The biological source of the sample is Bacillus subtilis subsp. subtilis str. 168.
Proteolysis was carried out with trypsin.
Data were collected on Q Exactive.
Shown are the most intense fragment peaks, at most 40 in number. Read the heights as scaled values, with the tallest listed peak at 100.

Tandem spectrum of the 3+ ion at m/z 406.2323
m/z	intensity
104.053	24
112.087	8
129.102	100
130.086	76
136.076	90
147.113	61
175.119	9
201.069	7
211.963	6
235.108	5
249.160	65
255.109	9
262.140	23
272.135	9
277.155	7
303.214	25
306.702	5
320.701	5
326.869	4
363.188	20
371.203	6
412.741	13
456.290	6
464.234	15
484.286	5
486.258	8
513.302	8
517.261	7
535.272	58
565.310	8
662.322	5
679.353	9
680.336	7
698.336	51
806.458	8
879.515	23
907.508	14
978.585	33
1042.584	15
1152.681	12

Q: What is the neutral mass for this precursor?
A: It comes to 1215.675 Da, via (m/z − 1.00728) × 3.

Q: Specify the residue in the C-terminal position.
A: Lysine, i.e. K.

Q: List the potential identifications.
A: DRVIRPSM[Oxidation]VK
Estimated confidence: confident, 99%

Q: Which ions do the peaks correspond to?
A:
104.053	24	immonium M
112.087	8	immonium R-NH3
129.102	100	y1-H2O
130.086	76	y1-NH3
136.076	90	unassigned
147.113	61	y1
175.119	9	unassigned
201.069	7	unassigned
211.963	6	unassigned
235.108	5	unassigned
249.160	65	unassigned
255.109	9	b2-NH3
262.140	23	unassigned
272.135	9	b2
277.155	7	unassigned
303.214	25	unassigned
306.702	5	unassigned
320.701	5	b5²⁺
326.869	4	unassigned
363.188	20	unassigned
371.203	6	b3
412.741	13	b7²⁺
456.290	6	a4
464.234	15	unassigned
484.286	5	b4
486.258	8	b8²⁺
513.302	8	y5-CH4SO
517.261	7	unassigned
535.272	58	unassigned
565.310	8	unassigned
662.322	5	unassigned
679.353	9	unassigned
680.336	7	unassigned
698.336	51	unassigned
806.458	8	b7-H2O
879.515	23	unassigned
907.508	14	b8-CH4SO
978.585	33	unassigned
1042.584	15	unassigned
1152.681	12	unassigned

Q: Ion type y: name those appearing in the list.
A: y1.

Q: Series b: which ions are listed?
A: b2, b3, b4, b5, b7 and b8.

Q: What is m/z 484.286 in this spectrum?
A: mz=484.286; ion=b4; description=the first 4 residues (DRVI), charge 1+

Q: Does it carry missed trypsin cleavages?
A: 1 altogether: after R2.